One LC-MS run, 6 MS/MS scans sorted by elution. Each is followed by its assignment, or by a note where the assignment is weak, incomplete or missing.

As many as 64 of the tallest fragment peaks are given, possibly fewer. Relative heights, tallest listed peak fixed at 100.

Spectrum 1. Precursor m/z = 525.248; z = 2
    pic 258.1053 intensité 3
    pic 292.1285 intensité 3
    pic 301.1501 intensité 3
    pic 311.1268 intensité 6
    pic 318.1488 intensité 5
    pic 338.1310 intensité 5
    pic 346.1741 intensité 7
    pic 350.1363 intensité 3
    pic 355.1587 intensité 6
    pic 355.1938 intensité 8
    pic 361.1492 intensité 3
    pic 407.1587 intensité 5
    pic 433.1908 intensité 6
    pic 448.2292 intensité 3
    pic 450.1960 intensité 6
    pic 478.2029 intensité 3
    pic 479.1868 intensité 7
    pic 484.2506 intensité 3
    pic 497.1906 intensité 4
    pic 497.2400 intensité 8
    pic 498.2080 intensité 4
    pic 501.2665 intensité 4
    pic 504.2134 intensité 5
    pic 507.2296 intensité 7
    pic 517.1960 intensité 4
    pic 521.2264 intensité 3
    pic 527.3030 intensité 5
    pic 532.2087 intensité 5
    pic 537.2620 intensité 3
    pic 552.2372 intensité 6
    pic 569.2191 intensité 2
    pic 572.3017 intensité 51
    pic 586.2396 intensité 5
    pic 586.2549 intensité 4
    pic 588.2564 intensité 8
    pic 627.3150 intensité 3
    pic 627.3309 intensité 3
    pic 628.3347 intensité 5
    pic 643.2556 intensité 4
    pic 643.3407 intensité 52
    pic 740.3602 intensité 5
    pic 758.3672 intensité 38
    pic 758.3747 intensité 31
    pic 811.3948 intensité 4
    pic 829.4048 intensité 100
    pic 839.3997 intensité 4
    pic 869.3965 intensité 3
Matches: {"GYADAAQEPK": "99%"}
Modified residues: none
Elemental formula: C45H68N12O17
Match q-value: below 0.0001
What each peak is:
ion	m/z
b3	292.13
internal-YAD	350.14
internal-QEP	355.16
y3-H2O	355.19
b4	407.16
y4	501.27
y5	572.30
y6	643.34
y7-H2O	740.36
y7	758.37
y8-H2O	811.39
y8	829.40

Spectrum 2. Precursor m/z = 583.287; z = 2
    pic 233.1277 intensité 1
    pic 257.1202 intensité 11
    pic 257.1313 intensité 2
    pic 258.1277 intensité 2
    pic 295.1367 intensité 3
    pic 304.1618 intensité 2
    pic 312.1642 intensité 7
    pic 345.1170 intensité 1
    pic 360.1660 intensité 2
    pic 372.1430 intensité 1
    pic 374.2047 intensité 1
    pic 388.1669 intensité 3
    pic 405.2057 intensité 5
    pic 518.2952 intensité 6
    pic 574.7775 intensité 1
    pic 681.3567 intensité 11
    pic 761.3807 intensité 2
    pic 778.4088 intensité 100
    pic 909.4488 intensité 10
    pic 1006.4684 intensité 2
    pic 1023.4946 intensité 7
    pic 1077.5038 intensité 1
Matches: {"AANMPYITER": "99%"}
Modified residues: none
Elemental formula: C50H80N14O16S
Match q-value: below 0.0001
Source protein: Small ribosomal subunit protein uS2 (rpsB, A5FJG9)
What each peak is:
ion	m/z
y2	304.16
internal-PYI	374.20
b4	388.17
y3	405.21
y4	518.30
parent-NH3 2+	574.78
y5	681.36
y6-NH3	761.38
y6	778.41
y7	909.45
y8-NH3	1006.47
y8	1023.49
y9-NH3	1077.50

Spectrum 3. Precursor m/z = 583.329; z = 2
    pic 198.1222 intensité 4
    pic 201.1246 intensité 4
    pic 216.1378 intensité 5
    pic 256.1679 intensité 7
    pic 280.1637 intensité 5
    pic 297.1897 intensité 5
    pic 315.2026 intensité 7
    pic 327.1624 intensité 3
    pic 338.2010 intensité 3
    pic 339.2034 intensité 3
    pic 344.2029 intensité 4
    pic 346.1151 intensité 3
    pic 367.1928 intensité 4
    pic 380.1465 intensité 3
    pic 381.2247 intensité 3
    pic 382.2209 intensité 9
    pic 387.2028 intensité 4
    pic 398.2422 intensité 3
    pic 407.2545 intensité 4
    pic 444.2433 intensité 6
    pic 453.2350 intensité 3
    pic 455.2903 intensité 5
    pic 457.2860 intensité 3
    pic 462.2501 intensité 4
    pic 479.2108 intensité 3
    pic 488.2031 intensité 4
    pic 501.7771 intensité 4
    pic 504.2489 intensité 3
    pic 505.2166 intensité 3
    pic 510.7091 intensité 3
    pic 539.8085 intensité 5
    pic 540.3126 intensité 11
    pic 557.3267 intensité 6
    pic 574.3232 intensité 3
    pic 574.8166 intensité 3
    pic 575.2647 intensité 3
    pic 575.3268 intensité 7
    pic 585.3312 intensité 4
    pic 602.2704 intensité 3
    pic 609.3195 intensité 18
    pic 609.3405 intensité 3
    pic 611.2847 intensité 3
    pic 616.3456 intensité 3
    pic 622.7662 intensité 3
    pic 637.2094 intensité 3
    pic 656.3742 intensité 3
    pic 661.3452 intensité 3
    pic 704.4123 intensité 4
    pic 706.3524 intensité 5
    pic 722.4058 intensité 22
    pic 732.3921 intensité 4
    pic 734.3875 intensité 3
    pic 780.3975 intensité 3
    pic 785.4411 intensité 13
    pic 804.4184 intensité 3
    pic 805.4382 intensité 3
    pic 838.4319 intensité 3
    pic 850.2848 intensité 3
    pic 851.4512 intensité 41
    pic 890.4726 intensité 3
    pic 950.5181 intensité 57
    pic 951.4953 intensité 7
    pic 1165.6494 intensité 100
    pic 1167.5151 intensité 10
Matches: {"SKVEILDYAK": "99%"}
Modified residues: none
Elemental formula: C53H88N12O17
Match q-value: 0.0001
Source protein: TonB-linked outer membrane protein, SusC/RagA family (SAMN05444388_11434, A0A1M5UKU0)
What each peak is:
ion	m/z
b2-H2O	198.12
y2-NH3	201.12
b2	216.14
b3-H2O	297.19
b3	315.20
b4	444.24
y4-NH3	479.21
y9 2+	539.81
b5	557.33
parent-H2O 2+	574.32
parent-NH3 2+	574.82
y5	609.32
y6	722.41
b7	785.44
y7	851.45
y8	950.52
parent	1165.65

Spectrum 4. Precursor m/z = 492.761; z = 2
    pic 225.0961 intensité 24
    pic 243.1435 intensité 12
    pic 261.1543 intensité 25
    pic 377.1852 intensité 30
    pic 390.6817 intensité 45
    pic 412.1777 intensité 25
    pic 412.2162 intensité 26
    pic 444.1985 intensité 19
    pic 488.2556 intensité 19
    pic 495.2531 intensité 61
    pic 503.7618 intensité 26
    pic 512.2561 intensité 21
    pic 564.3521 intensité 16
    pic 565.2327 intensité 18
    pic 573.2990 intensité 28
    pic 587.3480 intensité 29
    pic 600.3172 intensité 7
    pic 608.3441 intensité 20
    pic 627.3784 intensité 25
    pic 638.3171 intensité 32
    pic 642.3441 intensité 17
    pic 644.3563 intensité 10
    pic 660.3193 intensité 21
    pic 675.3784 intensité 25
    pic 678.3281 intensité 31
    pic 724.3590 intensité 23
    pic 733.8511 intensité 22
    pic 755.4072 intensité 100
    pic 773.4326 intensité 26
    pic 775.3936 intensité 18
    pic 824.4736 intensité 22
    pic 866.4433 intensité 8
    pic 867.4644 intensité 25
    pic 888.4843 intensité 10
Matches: {"TQFLSFNK": "99%"}
Modified residues: none
Elemental formula: C46H69N11O13
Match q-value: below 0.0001
What each peak is:
ion	m/z
y2-H2O	243.14
y2	261.15
b3	377.19
y4	495.25
y5	608.34
b6	724.36
y6	755.41
y7-NH3	866.44

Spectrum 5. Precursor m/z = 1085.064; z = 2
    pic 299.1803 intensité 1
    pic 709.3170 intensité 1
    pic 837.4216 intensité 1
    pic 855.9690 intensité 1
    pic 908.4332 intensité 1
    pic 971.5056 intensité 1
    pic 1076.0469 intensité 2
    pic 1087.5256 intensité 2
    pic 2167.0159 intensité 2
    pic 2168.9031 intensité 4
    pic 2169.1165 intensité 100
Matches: {"EVTMTFKPAPINNGFTFVR": "60%"}
What each peak is:
ion	m/z
b6	709.32
b7	837.42
parent-H2O 2+	1076.05
parent	2169.12

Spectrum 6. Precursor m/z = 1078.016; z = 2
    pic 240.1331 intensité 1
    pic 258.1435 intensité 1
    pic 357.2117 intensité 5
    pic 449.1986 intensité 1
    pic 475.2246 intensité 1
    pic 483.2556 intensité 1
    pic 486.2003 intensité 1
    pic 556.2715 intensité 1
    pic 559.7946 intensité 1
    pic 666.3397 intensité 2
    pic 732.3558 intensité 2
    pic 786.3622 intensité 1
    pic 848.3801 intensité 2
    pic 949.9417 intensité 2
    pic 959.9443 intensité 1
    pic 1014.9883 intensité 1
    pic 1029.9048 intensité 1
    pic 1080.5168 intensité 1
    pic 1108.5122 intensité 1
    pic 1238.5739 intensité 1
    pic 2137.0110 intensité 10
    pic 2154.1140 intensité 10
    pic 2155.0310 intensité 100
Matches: {"EKVPYDSVEFIYEDFFK": "90%"}
Modified residues: none
Elemental formula: C104H143N19O31
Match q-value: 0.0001
Source protein: RagB/SusD domain protein (Fjoh_2044, A5FI96)
What each peak is:
ion	m/z
b2-H2O	240.13
b2	258.14
b3	357.21
y4	556.27
b6	732.36
y6	848.38
parent	2155.03

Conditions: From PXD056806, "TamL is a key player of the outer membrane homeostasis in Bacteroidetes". organism=Flavobacterium johnsoniae. Proteins were digested with trypsin. The mass spectrometer used for acquisition was timsTOF Pro.